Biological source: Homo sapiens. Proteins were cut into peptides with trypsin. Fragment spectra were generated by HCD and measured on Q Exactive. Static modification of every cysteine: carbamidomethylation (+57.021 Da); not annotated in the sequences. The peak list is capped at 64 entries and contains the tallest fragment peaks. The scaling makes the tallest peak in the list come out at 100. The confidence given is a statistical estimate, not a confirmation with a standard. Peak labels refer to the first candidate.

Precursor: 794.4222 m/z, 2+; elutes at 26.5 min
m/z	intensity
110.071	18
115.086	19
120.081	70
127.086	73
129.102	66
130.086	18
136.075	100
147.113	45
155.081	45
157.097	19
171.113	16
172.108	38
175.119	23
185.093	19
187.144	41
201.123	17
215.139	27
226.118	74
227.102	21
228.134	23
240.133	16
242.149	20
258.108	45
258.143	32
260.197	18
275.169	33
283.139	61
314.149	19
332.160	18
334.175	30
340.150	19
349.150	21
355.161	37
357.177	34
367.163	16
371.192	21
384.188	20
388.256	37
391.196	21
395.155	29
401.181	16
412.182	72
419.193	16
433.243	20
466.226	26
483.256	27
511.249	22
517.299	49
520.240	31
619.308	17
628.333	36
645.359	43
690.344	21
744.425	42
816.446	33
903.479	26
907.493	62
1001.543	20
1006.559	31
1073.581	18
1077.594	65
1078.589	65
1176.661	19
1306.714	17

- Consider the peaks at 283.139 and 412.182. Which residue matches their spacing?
  The step is 129.043; glutamate (E) has residue mass 129.043 and matches it.

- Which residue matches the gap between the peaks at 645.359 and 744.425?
  They sit 99.066 apart, and that matches valine (V) (residue mass 99.068).

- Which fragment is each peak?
  y1 +K 147.113, y2 +Q 275.169, y3 +L 388.256, y4 +E 517.299, y5 +Q 645.359, y6 +V 744.425, y7 +Y 907.493, y8 +V 1006.559, y9 +A 1077.594, y10 +V 1176.661, b2 +GP 155.081, b3 +Q 283.139, b4 +E 412.182, b5 +V 511.249, y1-H2O 129.102, y1-NH3 130.086, y2-NH3 258.143, y5-NH3 628.333, b4-NH3 395.155, a2 127.086, a4 384.188, a5 483.256, internal VA 171.113, internal PQ 226.118, internal VQ 228.134, internal LQ 242.149, internal QE 258.108, internal AVY 334.175, internal PQE 355.161, internal QEV 357.177, internal QEL 371.192, internal YVQ 391.196, internal VAVY 433.243, internal YVQE 520.240, immonium Y 136.075, y9 13C 1078.589

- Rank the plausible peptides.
  GPQEVAVYVQELQK
Probability correct: 99%

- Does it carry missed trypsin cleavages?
  No missed sites.

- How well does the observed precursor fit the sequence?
  m/z (calc) = 794.4225; error = -0.4 ppm.

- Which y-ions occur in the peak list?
  y1, y2, y3, y4, y5, y6, y7, y8, y9 and y10.

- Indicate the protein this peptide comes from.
  Early endosome antigen 1 (EEA1, Q15075), residues 279 to 292.